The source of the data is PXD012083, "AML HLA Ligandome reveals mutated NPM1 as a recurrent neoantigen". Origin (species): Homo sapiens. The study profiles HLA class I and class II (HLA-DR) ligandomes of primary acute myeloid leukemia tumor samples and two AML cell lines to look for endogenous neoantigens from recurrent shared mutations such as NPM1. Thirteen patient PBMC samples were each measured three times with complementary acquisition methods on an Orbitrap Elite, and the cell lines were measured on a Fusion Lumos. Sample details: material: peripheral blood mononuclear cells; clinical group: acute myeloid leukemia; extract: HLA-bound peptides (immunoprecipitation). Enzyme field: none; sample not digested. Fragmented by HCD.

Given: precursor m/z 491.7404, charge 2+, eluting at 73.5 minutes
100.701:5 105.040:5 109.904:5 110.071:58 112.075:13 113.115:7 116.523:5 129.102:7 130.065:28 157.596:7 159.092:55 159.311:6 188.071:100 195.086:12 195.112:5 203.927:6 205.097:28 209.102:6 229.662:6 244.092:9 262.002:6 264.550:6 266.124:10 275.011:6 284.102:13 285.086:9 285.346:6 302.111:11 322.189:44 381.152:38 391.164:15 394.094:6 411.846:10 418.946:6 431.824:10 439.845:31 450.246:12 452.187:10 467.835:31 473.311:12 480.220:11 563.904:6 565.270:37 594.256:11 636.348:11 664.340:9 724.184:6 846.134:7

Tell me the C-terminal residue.
Tryptophan (W).

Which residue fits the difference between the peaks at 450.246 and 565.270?
The spacing comes out at 115.024. That corresponds to aspartate (D), residue mass 115.027.

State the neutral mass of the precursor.
In daltons, 981.466, from (m/z − 1.00728) × 2.

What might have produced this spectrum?
1. LAHGADVNW (99%)

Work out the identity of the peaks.
y(1) = 205.097 | b(3) = 322.189 | b(5) = 450.246 | b(6) = 565.270 | b(7) = 664.340 | y(2)-NH3 = 302.111 | y(7)-NH3²⁺ = 391.164 | a(7) = 636.348 | GAD internal = 244.092 | AHG internal = 266.124 | HGAD internal = 381.152 | immonium H = 110.071 | immonium W = 159.092

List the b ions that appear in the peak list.
b3, b5, b6 and b7.

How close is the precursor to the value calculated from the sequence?
The error is -0.6 ppm, given a calculated m/z of 491.7407.

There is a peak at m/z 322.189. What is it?
The ion at m/z 322.189 is b(3), corresponding to the first 3 residues (LAH), charge 1+.

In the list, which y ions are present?
y1.